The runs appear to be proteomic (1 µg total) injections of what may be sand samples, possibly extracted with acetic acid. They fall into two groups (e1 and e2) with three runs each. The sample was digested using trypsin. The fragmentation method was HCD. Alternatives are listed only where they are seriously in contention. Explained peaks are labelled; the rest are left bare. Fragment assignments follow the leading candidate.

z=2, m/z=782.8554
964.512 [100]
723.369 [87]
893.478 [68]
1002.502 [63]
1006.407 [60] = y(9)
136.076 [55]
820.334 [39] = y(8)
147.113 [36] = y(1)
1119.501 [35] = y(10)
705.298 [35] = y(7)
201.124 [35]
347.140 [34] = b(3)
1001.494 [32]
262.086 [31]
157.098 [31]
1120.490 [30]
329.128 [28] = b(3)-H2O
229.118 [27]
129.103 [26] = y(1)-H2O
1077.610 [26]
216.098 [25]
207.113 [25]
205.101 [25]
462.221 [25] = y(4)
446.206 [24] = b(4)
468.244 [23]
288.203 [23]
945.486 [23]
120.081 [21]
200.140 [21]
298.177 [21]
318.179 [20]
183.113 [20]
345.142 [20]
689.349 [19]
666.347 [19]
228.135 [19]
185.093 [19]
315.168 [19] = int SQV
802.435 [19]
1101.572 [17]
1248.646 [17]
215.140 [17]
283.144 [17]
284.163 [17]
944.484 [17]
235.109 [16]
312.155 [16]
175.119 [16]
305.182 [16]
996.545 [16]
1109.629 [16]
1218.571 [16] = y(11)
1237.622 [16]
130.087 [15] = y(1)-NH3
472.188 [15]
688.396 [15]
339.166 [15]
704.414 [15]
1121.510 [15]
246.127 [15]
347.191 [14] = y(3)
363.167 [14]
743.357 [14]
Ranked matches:
1) MSQVLWDGGEDAEK	secure
Elemental formula: C66H101N17O25S | Cleavages seen: 8 of 13 | Measured neutral mass: 1563.696 Da | Residues whose order the peaks leave open: M1-Q3, G8-E10, A12-E13